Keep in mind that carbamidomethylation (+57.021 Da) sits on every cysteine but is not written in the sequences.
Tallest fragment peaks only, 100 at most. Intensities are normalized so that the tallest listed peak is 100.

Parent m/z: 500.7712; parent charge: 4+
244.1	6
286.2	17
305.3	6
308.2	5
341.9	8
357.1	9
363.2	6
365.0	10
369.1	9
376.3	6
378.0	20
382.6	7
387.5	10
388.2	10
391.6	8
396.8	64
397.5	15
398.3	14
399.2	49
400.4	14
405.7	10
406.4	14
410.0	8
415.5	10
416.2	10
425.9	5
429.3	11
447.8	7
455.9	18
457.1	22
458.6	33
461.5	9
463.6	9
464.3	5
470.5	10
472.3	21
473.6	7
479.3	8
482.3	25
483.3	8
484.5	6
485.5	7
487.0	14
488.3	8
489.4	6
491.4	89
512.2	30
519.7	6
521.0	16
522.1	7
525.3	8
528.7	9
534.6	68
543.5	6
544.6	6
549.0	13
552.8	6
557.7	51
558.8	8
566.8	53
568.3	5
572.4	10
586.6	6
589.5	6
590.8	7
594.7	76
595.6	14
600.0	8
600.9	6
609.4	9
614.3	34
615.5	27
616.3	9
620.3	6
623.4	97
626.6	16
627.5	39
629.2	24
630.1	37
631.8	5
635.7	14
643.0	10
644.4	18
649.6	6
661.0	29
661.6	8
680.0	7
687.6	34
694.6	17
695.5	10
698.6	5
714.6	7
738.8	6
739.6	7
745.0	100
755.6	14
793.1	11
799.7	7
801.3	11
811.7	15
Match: LHLGHAWDTTLQDIITR(+10)
Estimated confidence: secure
Error: +2.1 ppm | Explained intensity: 34% | Backbone bonds with an ion: 7 of 16 | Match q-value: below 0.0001 | Protein's organism: Staphylococcus aureus | Order taken from the database: L1-A6, W7-T10, T16-R17
Annotation: 745.0 is b13(2+); 623.4 is b11(2+); 534.6 is b14(3+); 566.8 is b10(2+); 399.2 is y3; 627.5 is y5; 687.6 is b12(2+); 458.6 is b12(3+); 512.2 is y4; 629.2 is b6; 286.2 is y2; 755.6 is y6; 400.4 is y3 isotope; 609.4 is y5-18

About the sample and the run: Sample organism: Staphylococcus aureus subsp. aureus str. Newman. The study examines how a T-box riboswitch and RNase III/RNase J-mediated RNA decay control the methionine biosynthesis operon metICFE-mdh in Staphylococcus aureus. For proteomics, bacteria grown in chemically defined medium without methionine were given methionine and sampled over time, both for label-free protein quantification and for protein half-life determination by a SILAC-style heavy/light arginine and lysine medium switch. Proteins were cut into peptides with trypsin. Fragmentation used: CID. Fragment m/z values are accurate only to about 0.5.